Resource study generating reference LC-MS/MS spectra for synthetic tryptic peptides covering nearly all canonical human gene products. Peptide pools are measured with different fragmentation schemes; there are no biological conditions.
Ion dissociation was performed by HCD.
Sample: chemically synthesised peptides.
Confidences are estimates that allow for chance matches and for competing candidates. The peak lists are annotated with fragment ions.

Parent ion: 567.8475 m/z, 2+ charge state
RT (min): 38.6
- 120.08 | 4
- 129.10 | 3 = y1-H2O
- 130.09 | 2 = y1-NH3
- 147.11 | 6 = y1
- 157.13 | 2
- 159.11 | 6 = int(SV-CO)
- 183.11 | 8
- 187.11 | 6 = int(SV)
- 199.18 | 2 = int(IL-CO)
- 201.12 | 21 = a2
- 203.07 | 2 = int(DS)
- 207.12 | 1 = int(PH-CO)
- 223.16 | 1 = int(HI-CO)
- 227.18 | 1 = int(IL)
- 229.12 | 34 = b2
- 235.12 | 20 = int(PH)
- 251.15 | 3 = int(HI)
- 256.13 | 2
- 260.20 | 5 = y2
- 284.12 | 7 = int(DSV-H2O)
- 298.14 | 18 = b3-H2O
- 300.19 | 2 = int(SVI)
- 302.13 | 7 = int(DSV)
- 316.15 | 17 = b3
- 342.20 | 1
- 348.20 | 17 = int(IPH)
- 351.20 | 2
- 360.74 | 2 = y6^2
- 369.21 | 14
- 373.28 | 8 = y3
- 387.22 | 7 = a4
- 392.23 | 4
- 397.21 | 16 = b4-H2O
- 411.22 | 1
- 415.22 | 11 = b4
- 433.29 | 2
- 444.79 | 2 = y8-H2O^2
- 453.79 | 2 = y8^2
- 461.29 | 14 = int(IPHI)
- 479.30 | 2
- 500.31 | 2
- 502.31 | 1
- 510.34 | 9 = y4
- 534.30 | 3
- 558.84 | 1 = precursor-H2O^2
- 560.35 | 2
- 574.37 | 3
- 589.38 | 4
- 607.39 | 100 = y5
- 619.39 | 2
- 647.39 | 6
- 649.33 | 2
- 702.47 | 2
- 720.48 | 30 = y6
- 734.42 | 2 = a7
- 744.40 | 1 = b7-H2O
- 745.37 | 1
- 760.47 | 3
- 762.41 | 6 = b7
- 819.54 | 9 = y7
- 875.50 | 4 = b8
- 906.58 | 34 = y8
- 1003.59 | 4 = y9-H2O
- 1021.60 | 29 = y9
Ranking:
  IDSVIPHILK [99%]
Elemental formula: C53H91N13O14
Theoretical neutral mass: 1133.6808 Da
Matched intensity: 86%
Order not shown by the fragments: none